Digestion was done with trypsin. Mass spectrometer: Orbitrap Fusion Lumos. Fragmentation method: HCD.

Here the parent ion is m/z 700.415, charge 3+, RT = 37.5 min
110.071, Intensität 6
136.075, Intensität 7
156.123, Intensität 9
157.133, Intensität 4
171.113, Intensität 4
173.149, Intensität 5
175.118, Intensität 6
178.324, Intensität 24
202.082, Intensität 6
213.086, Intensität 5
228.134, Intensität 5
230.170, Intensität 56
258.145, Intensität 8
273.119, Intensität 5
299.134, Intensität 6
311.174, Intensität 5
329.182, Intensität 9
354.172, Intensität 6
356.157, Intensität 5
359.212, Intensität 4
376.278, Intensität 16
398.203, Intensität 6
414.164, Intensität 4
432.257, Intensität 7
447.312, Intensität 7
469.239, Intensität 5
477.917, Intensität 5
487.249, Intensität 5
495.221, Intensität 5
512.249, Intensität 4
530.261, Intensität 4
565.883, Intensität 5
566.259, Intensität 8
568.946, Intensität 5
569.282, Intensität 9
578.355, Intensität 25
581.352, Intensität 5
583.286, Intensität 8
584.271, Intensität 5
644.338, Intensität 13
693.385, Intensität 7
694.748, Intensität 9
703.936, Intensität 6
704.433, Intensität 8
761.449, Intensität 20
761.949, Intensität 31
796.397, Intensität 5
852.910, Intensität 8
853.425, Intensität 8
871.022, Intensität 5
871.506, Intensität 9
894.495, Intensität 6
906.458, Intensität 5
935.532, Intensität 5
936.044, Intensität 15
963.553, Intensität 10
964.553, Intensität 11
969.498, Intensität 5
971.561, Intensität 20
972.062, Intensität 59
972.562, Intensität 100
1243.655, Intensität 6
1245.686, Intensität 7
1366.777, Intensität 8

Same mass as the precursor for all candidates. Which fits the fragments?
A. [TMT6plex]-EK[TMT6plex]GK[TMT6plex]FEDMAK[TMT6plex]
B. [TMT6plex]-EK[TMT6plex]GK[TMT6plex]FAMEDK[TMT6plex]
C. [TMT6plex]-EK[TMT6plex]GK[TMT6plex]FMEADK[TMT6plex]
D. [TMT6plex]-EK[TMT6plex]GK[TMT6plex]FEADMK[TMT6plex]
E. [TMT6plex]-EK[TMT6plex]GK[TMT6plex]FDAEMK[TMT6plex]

The peptide is [TMT6plex]-EK[TMT6plex]GK[TMT6plex]FEDMAK[TMT6plex] (A). How many b and y ions does each candidate match? 10 for A, 5 for B, 5 for C, 7 for D and 5 for E.

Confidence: 99%
Assigned peaks: 230.170 is tag ion, 761.949 is b7^2+ isotope, 578.355 is y3, 761.449 is b7^2+, 376.278 is y1, 694.748 is precursor-NH3^3+, 704.433 is b6^2+ isotope, 693.385 is y4, 447.312 is y2, 703.936 is b6^2+, 565.883 is b4^2+, 969.498 is y6, 871.022 is y9^2+, 359.212 is b1